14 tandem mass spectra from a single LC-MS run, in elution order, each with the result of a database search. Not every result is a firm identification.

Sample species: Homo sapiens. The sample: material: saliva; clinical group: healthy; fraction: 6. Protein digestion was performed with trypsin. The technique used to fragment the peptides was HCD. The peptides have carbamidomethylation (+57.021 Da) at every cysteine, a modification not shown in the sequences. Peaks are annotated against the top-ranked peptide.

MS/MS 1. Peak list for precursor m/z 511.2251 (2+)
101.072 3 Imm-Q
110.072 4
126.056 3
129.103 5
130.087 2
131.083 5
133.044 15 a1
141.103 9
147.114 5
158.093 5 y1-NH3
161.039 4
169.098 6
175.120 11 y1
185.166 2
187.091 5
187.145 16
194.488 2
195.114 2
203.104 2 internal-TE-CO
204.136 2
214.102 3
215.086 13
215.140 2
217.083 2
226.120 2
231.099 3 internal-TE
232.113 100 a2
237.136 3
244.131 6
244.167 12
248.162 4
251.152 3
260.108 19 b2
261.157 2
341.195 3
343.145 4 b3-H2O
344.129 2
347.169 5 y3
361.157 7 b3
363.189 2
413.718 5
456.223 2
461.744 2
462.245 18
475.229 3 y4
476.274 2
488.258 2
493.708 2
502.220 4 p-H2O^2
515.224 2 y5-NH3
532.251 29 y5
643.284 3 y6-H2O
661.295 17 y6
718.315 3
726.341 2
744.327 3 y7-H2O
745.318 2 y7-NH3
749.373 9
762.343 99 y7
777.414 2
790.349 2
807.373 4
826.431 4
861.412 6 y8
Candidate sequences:
1) CVTEGQGDR, 0.99
PTMs: only the fixed ones
Backbone bonds with an ion: 7 of 8
Order not fixed by the main ion series: G7-D8

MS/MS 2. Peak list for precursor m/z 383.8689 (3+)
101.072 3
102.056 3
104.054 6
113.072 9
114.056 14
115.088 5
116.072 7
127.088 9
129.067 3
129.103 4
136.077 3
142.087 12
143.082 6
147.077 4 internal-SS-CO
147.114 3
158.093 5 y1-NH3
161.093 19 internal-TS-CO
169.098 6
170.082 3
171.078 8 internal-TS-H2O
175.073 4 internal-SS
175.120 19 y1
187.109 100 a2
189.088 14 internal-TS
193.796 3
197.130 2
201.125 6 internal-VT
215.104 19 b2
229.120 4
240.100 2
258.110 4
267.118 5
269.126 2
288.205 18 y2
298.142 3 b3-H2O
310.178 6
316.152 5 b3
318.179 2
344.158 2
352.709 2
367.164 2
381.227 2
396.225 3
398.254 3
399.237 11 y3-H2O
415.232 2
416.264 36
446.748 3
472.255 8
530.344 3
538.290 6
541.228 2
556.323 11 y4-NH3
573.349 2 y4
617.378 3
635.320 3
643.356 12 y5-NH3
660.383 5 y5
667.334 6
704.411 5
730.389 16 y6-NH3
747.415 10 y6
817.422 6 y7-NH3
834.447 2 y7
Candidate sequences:
1) DVTSSSRQ[Deamidated]IR, 0.50
2) DVTSSSR[Deamidated]QIR, 0.45

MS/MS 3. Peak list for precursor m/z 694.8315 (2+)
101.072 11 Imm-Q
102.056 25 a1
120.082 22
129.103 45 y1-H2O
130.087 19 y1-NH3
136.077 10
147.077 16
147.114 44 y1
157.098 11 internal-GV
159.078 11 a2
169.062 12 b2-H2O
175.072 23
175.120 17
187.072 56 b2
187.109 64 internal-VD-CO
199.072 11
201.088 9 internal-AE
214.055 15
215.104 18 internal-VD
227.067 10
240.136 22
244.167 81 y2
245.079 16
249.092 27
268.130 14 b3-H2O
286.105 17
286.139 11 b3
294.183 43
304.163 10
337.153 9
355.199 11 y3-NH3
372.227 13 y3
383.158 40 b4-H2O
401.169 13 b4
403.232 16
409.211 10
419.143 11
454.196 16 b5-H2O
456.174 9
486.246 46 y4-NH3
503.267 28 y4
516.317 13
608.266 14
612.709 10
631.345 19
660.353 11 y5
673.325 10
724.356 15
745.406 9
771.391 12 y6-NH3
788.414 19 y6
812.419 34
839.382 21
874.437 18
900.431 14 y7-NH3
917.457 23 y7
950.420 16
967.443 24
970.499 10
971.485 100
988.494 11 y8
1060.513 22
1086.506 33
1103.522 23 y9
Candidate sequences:
1) EGVDAEQR[Deamidated]MQPK, 0.95
PTMs: citrullination on R8
Backbone bonds with an ion: 10 of 11
Order not fixed by the main ion series: E1-G2

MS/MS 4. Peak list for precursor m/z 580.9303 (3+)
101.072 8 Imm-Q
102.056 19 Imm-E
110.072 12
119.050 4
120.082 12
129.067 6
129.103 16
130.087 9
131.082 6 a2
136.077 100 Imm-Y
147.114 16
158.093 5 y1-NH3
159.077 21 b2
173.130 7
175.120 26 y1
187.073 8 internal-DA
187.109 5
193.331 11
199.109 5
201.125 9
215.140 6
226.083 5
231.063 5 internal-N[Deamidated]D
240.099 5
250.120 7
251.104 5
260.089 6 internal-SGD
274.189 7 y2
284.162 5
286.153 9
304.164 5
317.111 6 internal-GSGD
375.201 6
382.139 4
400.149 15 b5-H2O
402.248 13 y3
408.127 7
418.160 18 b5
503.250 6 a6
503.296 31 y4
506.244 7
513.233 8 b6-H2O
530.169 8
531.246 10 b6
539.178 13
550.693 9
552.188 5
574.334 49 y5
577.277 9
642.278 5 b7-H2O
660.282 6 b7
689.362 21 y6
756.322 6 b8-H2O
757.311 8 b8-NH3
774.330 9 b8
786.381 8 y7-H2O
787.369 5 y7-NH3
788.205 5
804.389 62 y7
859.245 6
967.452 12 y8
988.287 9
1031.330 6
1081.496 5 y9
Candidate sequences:
1) TGSGDIENYN[Deamidated]DATQVR, 0.99
PTMs: deamidation on N10
Backbone bonds with an ion: 12 of 15
Order not fixed by the main ion series: T1-G2, S3-D5

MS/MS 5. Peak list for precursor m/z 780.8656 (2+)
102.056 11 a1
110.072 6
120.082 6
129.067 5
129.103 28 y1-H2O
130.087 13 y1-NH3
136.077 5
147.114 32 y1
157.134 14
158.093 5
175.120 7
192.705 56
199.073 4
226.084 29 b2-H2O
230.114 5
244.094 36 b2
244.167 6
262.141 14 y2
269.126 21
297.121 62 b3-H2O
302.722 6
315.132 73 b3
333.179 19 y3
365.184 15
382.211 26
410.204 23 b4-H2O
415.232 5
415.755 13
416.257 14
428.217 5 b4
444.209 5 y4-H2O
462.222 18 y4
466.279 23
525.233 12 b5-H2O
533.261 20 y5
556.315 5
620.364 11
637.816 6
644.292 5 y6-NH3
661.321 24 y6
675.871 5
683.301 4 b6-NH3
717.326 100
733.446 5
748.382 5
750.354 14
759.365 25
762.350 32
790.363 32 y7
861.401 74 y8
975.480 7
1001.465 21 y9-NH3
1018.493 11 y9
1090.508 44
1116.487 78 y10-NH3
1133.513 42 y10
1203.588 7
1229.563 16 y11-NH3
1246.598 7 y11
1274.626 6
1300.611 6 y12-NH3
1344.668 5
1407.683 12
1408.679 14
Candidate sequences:
1) ENALDR[Deamidated]AEQAEADK, 0.99
PTMs: citrullination on R6
Backbone bonds with an ion: 12 of 13
Order not fixed by the main ion series: E1-N2

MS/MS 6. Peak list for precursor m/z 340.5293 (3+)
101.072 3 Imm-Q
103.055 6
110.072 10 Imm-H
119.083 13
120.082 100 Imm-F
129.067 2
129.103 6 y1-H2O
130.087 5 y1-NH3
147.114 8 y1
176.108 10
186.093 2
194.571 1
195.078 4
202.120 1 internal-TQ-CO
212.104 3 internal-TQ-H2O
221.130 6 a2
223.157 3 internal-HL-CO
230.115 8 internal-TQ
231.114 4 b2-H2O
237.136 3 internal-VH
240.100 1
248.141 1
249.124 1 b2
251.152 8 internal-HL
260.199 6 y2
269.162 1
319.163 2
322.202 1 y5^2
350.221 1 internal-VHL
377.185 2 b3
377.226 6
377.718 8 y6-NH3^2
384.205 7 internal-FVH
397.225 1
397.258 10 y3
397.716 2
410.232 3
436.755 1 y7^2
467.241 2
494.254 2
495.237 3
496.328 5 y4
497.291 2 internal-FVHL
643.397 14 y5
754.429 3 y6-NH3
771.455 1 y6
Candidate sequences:
1) FTQFVHLK, 0.99
PTMs: none
Backbone bonds with an ion: 7 of 7
Order not fixed by the main ion series: none

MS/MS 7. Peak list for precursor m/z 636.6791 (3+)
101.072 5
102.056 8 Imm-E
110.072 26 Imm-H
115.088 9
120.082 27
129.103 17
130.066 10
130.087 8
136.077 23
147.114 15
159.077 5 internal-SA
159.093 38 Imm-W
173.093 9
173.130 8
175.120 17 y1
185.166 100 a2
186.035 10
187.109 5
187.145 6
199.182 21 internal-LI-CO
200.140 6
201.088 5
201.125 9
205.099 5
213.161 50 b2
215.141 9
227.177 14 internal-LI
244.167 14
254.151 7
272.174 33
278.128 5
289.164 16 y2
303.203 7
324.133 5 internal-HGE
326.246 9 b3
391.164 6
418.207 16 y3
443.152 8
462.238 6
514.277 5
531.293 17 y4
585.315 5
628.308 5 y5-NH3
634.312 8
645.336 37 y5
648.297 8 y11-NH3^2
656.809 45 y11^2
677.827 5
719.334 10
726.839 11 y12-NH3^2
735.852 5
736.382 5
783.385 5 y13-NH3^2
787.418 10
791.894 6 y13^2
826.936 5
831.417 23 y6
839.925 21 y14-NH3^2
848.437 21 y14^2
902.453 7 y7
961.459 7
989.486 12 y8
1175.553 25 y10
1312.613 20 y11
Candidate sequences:
1) LVLIR[Deamidated]HGESAWNLENR, 0.99
PTMs: citrullination on R5
Backbone bonds with an ion: 12 of 15
Order not fixed by the main ion series: L1-V2, I4-R5, G7-E8

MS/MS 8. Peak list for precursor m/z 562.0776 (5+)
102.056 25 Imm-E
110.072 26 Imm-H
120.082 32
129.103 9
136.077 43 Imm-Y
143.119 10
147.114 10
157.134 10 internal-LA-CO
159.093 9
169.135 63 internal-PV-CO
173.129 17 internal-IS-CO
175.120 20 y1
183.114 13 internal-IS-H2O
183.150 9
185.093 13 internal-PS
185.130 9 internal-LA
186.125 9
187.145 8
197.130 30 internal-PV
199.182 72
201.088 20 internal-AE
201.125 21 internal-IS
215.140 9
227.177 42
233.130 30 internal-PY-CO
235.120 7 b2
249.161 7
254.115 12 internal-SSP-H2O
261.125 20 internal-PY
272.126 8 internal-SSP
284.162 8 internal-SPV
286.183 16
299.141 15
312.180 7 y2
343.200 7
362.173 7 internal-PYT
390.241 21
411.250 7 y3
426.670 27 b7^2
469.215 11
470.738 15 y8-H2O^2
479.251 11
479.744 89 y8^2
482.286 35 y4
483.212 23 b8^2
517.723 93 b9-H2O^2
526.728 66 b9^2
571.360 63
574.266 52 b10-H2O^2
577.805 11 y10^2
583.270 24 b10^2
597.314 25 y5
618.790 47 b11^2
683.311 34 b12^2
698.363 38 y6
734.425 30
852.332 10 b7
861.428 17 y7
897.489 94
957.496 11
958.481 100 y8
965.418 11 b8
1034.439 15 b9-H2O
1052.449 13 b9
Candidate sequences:
1) HPSHDYDISLAELSSPVPYTN[Deamidated]AVHR, 0.99
PTMs: deamidation on N21
Backbone bonds with an ion: 16 of 24
Order not fixed by the main ion series: H1-P2, S3-D7, L13-S15, P16-V17

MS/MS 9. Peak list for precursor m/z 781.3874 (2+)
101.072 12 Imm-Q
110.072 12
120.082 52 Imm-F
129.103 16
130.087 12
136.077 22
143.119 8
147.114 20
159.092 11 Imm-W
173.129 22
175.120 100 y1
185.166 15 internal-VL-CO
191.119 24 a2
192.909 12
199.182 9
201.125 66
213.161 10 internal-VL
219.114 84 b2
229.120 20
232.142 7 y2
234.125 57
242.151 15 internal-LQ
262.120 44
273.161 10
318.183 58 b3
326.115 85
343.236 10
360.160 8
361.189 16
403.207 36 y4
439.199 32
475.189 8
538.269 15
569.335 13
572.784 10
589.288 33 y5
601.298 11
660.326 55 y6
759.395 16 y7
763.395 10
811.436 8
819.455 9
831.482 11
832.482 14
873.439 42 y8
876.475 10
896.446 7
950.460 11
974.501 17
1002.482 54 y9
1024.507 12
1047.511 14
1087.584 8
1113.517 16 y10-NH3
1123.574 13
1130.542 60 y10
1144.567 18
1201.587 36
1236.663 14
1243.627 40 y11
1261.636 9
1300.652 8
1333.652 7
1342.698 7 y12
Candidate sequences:
1) FAVLQENVAWGNGR selected as M+1, 0.90
PTMs: none
Backbone bonds with an ion: 11 of 13
Order not fixed by the main ion series: F1-A2, G11-N12

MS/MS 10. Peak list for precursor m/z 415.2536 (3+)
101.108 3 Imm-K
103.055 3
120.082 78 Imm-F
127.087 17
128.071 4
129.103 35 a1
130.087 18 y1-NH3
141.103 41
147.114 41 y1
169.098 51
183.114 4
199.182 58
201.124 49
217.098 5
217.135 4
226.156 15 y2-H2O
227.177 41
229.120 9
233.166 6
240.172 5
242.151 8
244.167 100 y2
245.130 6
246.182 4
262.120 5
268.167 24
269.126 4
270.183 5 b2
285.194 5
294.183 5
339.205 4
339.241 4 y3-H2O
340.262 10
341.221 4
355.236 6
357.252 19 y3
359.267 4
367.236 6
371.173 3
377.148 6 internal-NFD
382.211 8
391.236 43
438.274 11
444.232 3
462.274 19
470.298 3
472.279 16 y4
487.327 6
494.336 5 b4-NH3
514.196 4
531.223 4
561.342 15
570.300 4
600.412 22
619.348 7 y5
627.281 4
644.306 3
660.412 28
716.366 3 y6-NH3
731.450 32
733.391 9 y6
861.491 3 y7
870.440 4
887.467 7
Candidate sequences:
1) [Carbamyl]-IIIKNFDIPK, 0.90
2) IIIK[Carbamyl]NFDIPK, 0.05
PTMs: carbamylation on the N-terminus
Backbone bonds with an ion: 8 of 9
Order not fixed by the main ion series: I1-I2

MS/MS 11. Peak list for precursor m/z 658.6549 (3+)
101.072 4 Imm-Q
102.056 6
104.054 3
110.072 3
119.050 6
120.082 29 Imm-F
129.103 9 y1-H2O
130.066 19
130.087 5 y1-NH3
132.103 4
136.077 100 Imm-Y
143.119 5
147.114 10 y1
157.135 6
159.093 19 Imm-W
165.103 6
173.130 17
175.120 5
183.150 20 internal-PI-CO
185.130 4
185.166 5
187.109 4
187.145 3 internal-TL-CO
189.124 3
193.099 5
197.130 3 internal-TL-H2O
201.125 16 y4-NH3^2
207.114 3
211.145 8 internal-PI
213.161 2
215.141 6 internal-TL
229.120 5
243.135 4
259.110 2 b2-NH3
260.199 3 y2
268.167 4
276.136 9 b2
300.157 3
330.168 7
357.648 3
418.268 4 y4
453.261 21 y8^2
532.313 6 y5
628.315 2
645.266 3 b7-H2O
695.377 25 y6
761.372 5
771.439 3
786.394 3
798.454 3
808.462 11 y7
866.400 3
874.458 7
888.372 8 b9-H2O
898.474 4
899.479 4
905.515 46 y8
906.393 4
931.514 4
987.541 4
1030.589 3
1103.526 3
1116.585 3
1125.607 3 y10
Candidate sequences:
1) FQAGN[Deamidated]GSWGYPIYNGTLK, 0.99
PTMs: deamidation on N5
Backbone bonds with an ion: 9 of 17
Order not fixed by the main ion series: F1-Q2, A3-W8, G9-Y10, G15-T16

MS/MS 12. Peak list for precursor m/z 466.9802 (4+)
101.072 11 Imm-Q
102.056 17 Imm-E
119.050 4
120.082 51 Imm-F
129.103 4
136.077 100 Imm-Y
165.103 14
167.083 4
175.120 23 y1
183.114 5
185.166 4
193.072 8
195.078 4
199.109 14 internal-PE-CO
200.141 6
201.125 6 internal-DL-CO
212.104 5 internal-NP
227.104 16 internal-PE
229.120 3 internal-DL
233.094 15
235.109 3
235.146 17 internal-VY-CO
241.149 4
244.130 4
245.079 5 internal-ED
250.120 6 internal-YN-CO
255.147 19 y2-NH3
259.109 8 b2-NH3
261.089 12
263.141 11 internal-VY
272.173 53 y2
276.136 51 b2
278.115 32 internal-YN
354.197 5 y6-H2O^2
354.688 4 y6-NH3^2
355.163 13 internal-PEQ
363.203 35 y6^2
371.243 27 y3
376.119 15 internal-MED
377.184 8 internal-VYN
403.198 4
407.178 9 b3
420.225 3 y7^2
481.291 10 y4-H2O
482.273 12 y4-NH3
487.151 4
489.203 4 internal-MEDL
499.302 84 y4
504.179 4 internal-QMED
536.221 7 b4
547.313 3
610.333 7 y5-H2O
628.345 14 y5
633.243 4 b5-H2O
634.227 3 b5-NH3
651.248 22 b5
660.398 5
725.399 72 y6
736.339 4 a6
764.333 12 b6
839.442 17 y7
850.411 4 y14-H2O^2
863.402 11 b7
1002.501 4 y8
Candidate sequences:
1) FQMEDLVYNPEQVPR, 0.99
PTMs: none
Backbone bonds with an ion: 13 of 14
Order not fixed by the main ion series: F1-Q2

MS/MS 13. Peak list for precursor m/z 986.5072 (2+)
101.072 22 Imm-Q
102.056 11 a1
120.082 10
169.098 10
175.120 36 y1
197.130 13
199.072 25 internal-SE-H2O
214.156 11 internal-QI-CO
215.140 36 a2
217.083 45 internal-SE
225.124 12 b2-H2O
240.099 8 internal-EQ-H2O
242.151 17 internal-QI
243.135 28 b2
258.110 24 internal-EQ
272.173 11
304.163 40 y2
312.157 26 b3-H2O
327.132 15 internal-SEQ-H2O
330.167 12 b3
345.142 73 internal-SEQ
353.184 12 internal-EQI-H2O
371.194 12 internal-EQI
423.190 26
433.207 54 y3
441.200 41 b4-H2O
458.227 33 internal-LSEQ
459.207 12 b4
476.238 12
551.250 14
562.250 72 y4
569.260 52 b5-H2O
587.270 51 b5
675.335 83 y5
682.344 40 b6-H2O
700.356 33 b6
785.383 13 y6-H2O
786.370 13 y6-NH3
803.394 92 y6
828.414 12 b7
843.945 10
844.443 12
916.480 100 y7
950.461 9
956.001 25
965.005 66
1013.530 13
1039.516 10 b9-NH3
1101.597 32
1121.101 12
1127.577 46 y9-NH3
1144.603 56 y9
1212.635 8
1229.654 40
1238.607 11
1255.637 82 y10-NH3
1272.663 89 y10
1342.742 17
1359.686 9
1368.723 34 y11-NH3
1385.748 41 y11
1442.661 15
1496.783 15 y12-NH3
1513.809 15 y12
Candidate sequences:
1) ELSEQIQR[Deamidated]ALQLEEER, 0.99
PTMs: citrullination on R8
Backbone bonds with an ion: 13 of 15
Order not fixed by the main ion series: E1-L2, R8-A9

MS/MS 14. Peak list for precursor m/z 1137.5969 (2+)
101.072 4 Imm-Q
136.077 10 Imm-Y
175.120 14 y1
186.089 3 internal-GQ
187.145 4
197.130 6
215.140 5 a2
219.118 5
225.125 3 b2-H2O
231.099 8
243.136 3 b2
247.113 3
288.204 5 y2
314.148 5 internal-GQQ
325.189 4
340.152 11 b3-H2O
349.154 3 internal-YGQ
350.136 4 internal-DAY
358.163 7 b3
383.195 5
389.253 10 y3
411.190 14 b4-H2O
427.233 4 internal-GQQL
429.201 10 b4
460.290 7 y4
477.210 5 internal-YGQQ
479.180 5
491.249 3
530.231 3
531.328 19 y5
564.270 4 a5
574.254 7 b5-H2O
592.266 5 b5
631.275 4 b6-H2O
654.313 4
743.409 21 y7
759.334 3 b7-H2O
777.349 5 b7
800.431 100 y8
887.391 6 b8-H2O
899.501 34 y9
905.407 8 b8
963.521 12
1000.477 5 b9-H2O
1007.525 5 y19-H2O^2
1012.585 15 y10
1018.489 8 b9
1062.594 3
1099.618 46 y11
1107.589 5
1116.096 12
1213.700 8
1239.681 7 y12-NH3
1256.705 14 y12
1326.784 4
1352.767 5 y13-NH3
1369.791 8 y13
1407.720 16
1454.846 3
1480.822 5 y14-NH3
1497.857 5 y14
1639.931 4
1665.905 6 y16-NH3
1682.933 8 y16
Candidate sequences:
1) EIDAYGQQLR[Deamidated]SLVGPDAATIR, 0.99
PTMs: citrullination on R10
Backbone bonds with an ion: 17 of 20
Order not fixed by the main ion series: E1-I2, G6-Q7, P15-D16